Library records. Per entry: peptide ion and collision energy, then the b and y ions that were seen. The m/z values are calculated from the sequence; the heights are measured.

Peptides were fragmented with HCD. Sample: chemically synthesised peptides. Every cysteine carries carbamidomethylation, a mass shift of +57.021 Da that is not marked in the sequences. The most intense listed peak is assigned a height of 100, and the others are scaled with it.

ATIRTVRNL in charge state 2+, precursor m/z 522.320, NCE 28
173.092 22 b2
246.145 22 y2
399.751 89 b7++
402.246 11 y3
442.277 11 b4
456.772 100 b8++
501.314 33 y4
602.362 56 y5
642.393 22 b6

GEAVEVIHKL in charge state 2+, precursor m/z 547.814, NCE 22
132.102 8 y1
187.071 25 b2
258.108 38 b3
260.197 6 y2
357.177 18 b4
397.256 3 y3
419.263 18 y7++
454.782 54 y8++
482.267 100 b9++
486.219 10 b5
510.340 17 y4
519.303 5 y9++
585.288 8 b6
609.408 15 y5
738.451 56 y6
835.431 6 b8
837.519 20 y7
908.556 23 y8

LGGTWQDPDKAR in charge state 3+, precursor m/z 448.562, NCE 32
171.113 14 b2
175.119 9 y1
228.134 4 b3
246.156 6 y2
293.669 14 y5++
351.182 2 y6++
374.251 25 y3
415.212 5 y7++
489.278 6 y4
508.251 19 y8++
549.764 4 b10++
558.775 8 y9++
585.283 1 b11++
586.331 100 y5
615.797 36 y11++
701.358 33 y6
829.416 30 y7
1015.496 8 y8

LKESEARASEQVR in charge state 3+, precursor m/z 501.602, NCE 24
242.186 9 b2
371.229 3 b3
458.752 10 y8++
523.273 2 y9++
566.789 16 y10++
587.304 2 b5
631.310 100 y11++
695.358 11 y12++

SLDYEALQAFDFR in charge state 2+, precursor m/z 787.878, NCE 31
175.119 30 y1
201.123 59 b2
316.150 61 b3
322.187 74 y2
437.214 20 y3
584.283 19 y4
608.256 7 b5
655.320 55 y5
679.293 14 b6
783.378 64 y6
896.462 59 y7
967.500 100 y8
1096.542 57 y9
1259.605 26 y10
1374.632 47 y11

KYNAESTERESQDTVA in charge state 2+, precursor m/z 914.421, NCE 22
769.840 33 b13++
820.363 33 b14++
869.898 100 b15++
905.432 33 y8

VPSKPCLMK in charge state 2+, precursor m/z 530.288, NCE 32
147.113 8 y1
197.128 6 b2
278.153 3 y2
388.712 2 y6++
391.715 4 b7++
412.255 2 b4
432.228 3 y7++
480.754 100 y8++
648.321 28 y5
776.416 6 y6
782.423 3 b7
863.448 22 y7
960.501 13 y8

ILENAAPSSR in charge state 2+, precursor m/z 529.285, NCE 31
175.119 3 y1
227.175 43 b2
262.151 1 y2
349.183 3 y3
356.218 6 b3
446.236 78 y4
470.261 2 b4
472.743 2 y9++
517.273 50 y5
541.298 4 b5
588.310 28 y6
702.353 61 y7
831.396 100 y8
944.480 16 y9

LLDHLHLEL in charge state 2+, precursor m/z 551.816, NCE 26
132.102 12 y1
227.175 12 b2
261.145 9 y2
342.202 5 b3
365.206 9 b6++
374.229 5 y3
381.219 2 y6++
421.748 23 b7++
438.732 12 y7++
479.261 5 b4
486.269 100 b8++
495.274 22 y8++
511.287 7 y4
592.345 7 b5
624.372 6 y5
729.404 30 b6
761.430 8 y6
842.488 28 b7
876.457 36 y7
971.531 10 b8
989.541 8 y8

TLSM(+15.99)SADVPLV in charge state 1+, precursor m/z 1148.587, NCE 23
328.223 4 y3
427.292 2 y4
449.206 1 b4
536.238 1 b5
722.303 19 b7
821.371 100 b8
918.424 2 b9
934.455 2 y9
1031.508 10 b10

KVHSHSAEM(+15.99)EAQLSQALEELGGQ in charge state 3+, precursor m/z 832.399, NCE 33
147.076 100 y1
204.098 53 y2
228.171 1 b2
261.119 42 y3
365.230 5 b3
374.203 22 y4
438.720 3 b8++
452.262 2 b4
503.246 5 y5
512.237 7 b9++
576.759 9 b10++
589.320 4 b5
612.277 14 b11++
632.289 2 y6
676.307 27 b12++
732.849 18 b13++
745.373 2 y7
747.390 2 b7
776.365 11 b14++
816.410 1 y8
840.394 12 b15++
875.912 29 b16++
876.432 27 b8
932.455 9 b17++
996.976 9 b18++
1023.468 2 b9
1061.497 8 b19++
1118.039 1 b20++
1146.550 2 b21++
1152.510 2 b10
1223.547 4 b11
1351.606 2 b12

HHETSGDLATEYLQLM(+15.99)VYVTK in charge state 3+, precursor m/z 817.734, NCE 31
147.113 37 y1
248.160 63 y2
275.125 19 b2
347.229 34 y3
382.652 55 b7++
439.194 57 b8++
474.712 57 b9++
510.292 55 y4
525.236 37 b10++
589.757 42 b11++
609.361 37 y5
649.269 11 b6
671.289 30 b12++
756.396 42 y6
764.296 100 b7
791.860 16 b14++
869.480 54 y7
877.380 53 b8
948.417 68 b9
997.539 83 y8
1110.623 50 y9
1178.507 61 b11
1273.686 37 y10
1341.571 30 b12

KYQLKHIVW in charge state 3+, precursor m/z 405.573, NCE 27
205.097 100 y1
292.166 4 b2
304.166 10 y2
399.735 17 b6++
456.277 55 b7++
505.811 43 b8++
533.308 6 b4
543.808 5 y8++
554.309 3 y4
661.403 3 b5
798.462 7 b6

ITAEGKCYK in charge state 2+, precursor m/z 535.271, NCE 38
147.113 72 y1
215.139 57 b2
310.176 26 y2
470.207 88 y3
478.729 39 y8++
655.323 89 y5
784.366 51 y6
855.403 100 y7
956.451 68 y8